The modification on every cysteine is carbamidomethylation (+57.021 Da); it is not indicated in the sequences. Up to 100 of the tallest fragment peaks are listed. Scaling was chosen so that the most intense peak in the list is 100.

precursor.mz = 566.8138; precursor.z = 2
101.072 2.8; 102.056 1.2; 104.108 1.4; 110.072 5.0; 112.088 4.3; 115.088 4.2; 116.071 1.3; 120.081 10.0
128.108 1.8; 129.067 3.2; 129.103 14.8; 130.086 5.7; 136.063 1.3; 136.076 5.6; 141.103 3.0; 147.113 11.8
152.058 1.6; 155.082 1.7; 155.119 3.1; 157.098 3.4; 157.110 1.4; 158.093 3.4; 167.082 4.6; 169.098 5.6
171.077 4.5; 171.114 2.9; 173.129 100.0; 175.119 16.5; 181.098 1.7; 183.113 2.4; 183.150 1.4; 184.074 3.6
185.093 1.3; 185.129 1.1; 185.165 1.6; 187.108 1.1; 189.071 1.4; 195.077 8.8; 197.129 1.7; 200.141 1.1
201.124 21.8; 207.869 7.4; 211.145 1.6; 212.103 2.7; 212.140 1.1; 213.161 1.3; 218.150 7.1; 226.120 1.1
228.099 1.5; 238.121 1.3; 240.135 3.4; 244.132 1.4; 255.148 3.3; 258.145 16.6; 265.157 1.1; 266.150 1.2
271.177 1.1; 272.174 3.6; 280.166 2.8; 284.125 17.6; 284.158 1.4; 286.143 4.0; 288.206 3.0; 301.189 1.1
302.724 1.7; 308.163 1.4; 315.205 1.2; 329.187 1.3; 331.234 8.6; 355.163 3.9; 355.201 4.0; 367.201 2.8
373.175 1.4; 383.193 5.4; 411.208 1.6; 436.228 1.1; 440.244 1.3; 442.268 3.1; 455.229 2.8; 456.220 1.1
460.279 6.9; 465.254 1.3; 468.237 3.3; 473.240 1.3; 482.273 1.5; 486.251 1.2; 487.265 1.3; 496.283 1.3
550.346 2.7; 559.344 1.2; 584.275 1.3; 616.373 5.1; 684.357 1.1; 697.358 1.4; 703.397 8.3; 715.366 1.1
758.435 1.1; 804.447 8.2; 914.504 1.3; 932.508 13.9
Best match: SLGATSGVELAK
Probability: 99%
Mass error: -0.4 ppm
Neutral mass: 1131.613 Da
Residues whose order the peaks leave open: S1-L2
Interpreted peaks: {"a2": 173.129, "b2": 201.124, "b3": 258.145, "y1-H2O": 129.103, "y10": 932.508, "y1": 147.113, "y3": 331.234, "y7": 703.397, "y8": 804.447, "y2": 218.150, "y4": 460.279, "y1-NH3": 130.086, "y6": 616.373, "int GV": 157.098, "b3-H2O": 240.135, "int GA": 129.067, "y4-H2O": 442.268, "int LG": 171.114, "int GA-CO": 101.072, "b2-H2O": 183.113, "int SGVE": 373.175, "b4": 329.187, "y10-H2O": 914.504, "Imm-E": 102.056, "y5": 559.344, "y2-H2O": 200.141, "int LA": 185.129, "a4": 301.189}

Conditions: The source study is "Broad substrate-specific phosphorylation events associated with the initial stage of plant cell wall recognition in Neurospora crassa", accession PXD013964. Species: Neurospora crassa. The peptides come from proteins digested with trypsin. Measured on Q Exactive.